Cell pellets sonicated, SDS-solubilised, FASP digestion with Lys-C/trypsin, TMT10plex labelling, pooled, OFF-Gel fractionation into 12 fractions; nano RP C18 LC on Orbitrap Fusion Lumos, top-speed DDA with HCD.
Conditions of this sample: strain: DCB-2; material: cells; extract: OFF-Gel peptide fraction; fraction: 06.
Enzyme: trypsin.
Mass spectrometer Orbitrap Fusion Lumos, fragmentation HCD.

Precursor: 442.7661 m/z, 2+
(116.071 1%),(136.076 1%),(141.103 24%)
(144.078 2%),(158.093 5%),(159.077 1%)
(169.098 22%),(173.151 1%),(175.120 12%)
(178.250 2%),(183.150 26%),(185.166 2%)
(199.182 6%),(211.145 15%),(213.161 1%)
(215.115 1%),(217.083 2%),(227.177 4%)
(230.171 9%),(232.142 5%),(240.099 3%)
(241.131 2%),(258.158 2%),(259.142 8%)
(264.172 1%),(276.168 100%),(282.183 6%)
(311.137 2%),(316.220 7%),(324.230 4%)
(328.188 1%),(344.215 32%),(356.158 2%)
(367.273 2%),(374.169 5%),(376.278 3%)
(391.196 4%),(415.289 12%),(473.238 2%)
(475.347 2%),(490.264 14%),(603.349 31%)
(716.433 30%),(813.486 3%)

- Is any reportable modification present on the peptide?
  No, none.

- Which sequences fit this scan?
  APLIVDTR
How sure: firm

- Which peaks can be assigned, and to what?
  y1 +R (175.120), y2 +T (276.168), y3 +D (391.196), y4 +V (490.264), y5 +I (603.349), y6 +L (716.433), y7 +P (813.486), b2 +AP (169.098), b3 +L (282.183), y1-17 (158.093), y2-18 (258.158), y2-17 (259.142), y3-17 (374.169), y4-17 (473.238), b3-18 (264.172), a2 (141.103), int(PL-28) (183.150), int(IV-28) (185.166), int(LI-28) (199.182), int(PL) (211.145), int(IV) (213.161), int(DT) (217.083), int(LI) (227.177), int(PLI) (324.230), int(IVD) (328.188)

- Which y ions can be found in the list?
  y1, y2, y3, y4, y5, y6 and y7.

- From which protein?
  Nucleotide sugar dehydrogenase (Dhaf_4504, B8FWK7), residues 428 to 435.